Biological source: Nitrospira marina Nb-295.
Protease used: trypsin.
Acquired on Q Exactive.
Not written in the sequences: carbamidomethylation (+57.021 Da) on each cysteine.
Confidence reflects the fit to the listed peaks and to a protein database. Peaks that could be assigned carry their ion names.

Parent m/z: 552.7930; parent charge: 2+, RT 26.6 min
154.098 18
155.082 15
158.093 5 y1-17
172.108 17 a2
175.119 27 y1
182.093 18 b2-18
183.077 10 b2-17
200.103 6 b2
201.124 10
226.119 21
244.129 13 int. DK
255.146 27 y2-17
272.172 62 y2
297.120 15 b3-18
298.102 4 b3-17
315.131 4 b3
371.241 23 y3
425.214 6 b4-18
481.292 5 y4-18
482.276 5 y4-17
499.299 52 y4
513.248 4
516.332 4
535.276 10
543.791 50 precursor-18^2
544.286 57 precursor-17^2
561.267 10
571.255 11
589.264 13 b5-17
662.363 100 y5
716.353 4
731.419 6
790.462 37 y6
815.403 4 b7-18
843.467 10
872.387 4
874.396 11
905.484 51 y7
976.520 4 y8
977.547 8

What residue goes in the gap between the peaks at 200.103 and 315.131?
Gap: 115.028 | Match: aspartate (D) | Residue mass: 115.027

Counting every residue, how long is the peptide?
9 residues in total.

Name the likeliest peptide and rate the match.
QADKYQVPR (0.99)

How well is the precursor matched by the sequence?
We calculate m/z 552.7935, so the error is -0.8 ppm.

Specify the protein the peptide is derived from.
Elongation factor G (fusA, A0ABM8R9U0, Nitrospira defluvii), residues 107 to 115.